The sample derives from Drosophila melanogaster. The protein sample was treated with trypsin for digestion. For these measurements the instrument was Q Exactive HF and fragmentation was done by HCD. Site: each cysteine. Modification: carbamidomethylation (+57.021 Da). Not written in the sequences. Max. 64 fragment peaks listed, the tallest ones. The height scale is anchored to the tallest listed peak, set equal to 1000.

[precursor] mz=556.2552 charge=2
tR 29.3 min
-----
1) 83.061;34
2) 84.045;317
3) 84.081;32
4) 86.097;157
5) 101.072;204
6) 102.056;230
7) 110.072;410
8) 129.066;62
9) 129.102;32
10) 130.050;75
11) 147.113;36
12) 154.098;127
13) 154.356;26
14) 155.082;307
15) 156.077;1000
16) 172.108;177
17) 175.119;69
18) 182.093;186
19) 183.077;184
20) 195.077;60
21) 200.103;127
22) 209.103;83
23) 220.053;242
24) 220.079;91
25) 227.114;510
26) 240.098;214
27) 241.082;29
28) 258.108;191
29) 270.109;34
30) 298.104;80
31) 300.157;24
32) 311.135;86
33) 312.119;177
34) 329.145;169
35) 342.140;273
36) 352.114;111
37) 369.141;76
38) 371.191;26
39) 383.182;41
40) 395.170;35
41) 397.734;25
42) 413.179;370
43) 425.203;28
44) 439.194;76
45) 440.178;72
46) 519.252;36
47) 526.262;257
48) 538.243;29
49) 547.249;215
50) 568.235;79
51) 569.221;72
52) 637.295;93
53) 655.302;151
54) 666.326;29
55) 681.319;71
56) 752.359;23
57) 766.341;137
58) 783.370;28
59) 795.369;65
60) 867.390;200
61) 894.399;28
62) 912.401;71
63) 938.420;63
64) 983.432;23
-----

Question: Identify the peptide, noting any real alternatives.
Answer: QAEQELADAH
Match confidence: high, 99%

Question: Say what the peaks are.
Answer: E-H2O immonium 84.045, L/I immonium 86.097, a1 101.072, E immonium 102.056, H immonium 110.072, y1 156.077, a2 172.108, b2-H2O 182.093, b2-NH3 183.077, b2 200.103, y2-H2O 209.103, y2 227.114, internal-EQ-H2O 240.098, internal-EQ 258.108, internal-LAD 300.157, b3-H2O 311.135, b3-NH3 312.119, b3 329.145, y3 342.140, internal-QEL 371.191, y7-H2O++ 383.182, y4-H2O 395.170, y4 413.179, b4-H2O 439.194, b4-NH3 440.178, y5 526.262, precursor-H2O++ 547.249, b5-H2O 568.235, b5-NH3 569.221, y6-H2O 637.295, y6 655.302, b6-H2O 681.319, b7-H2O 752.359, y7-NH3 766.341, y7 783.370, b8-H2O 867.390, y8-H2O 894.399, y8 912.401, b9-H2O 938.420